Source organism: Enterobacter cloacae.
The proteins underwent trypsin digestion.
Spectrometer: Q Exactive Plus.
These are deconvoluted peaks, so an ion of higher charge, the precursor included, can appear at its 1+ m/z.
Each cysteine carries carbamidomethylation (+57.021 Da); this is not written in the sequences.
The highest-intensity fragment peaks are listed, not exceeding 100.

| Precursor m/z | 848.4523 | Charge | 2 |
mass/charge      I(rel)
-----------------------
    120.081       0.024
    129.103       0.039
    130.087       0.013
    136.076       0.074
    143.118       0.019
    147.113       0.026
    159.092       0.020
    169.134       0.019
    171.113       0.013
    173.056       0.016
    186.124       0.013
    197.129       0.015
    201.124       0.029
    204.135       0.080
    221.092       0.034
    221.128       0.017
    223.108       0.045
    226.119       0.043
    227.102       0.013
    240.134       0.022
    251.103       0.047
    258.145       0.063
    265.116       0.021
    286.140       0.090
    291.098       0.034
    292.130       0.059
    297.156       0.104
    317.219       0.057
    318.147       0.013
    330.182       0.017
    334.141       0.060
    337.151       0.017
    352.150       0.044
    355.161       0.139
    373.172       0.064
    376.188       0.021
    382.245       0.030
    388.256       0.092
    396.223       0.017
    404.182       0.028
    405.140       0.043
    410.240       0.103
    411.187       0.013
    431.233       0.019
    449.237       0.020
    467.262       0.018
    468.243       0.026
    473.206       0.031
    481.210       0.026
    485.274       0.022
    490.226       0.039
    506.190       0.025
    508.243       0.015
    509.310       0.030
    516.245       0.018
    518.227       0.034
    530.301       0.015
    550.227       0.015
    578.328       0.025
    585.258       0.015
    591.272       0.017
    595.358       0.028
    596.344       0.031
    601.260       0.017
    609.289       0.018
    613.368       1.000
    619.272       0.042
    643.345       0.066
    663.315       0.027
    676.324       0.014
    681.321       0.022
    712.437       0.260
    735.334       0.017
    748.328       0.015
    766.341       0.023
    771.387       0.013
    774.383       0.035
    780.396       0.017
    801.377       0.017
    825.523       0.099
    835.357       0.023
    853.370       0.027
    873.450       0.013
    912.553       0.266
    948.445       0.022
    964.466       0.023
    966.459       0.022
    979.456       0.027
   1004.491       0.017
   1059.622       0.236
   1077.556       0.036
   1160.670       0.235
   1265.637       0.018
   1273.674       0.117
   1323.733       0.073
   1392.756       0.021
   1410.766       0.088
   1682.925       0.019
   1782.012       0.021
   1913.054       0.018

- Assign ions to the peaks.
  147.113 = y1 | 204.135 = y2 | 317.219 = y3 | 388.256 = y4 | 613.368 = y6 | 712.437 = y7 | 825.523 = y8 | 912.553 = y9 | 1059.622 = y10 | 1160.670 = y11 | 1323.733 = y12 | 1410.766 = y13 | 173.056 = b2 | 286.140 = b3 | 373.172 = b4 | 129.103 = y1-H2O | 130.087 = y1-NH3 | 186.124 = y2-H2O | 596.344 = y6-NH3 | 1392.756 = y13-H2O | 355.161 = b4-H2O | 518.227 = b5-H2O | 619.272 = b6-H2O | 766.341 = b7-H2O | 853.370 = b8-H2O | 966.459 = b9-H2O | 258.145 = a3 | 143.118 = internal GI-CO | 169.134 = internal VP-CO | 171.113 = internal GI | 197.129 = internal VP | 201.124 = internal IS | 223.108 = internal SY-CO | 226.119 = internal PQ | 251.103 = internal SY | 297.156 = internal PQA | 334.141 = internal SYT-H2O | 352.150 = internal SYT | 396.223 = internal VPQA | 410.240 = internal PQAL | 449.237 = internal TFSI | 467.262 = internal PQALG | 120.081 = imm. F | 136.076 = imm. Y

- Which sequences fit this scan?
  1. DGISYTFSIVPQALGK 99%

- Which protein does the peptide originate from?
  Formate acetyltransferase (pflB, A0A4Q2E9X4), residues 666 to 681; the same sequence is also encoded elsewhere (other genes: 3).

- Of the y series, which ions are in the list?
  y1, y2, y3, y4, y6, y7, y8, y9, y10, y11, y12 and y13.

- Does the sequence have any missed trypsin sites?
  None were missed.

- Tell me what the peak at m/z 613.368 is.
  m/z 613.368 is labelled y6, which refers to the last 6 residues (PQALGK), charge 1+.